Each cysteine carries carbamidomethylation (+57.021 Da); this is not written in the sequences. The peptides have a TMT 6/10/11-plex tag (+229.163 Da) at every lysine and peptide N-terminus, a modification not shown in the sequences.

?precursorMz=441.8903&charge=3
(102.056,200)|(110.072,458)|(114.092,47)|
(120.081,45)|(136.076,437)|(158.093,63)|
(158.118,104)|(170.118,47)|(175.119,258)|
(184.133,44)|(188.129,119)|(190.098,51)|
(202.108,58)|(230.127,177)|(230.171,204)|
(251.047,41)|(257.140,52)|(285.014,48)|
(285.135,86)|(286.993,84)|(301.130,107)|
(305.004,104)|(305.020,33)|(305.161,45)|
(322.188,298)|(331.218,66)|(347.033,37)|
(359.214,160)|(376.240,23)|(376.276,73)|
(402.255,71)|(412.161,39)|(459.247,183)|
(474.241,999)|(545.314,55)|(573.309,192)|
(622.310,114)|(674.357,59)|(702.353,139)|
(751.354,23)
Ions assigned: 474.241 (b2); 110.072 (imm(H)); 136.076 (imm(Y)); 322.188 (y2); 175.119 (y1); 230.171 (cleaved tag); 102.056 (imm(E)); 573.309 (b3); 459.247 (y3); 230.127 (y3²⁺); 359.214 (b1); 702.353 (b4); 622.310 (y4); 301.130 (internal YH); 285.135 (internal HF); 331.218 (a1); 158.093 (y1-NH3); 674.357 (a4); 545.314 (a3); 257.140 (internal HF-CO); 305.161 (y2-NH3); 120.081 (imm(F)); 751.354 (y5)
Ranking:
* EN(deam)VEYHFR, 99%
Modified residues: deamidation on N2 | Theoretical neutral mass: 1322.6458 Da | Share of listed intensity explained: 81% | Bonds covered: 7 of 7

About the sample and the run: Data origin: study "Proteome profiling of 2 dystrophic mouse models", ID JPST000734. The sample is from Mus musculus. enzyme=trypsin. Acquired on Q Exactive with HCD.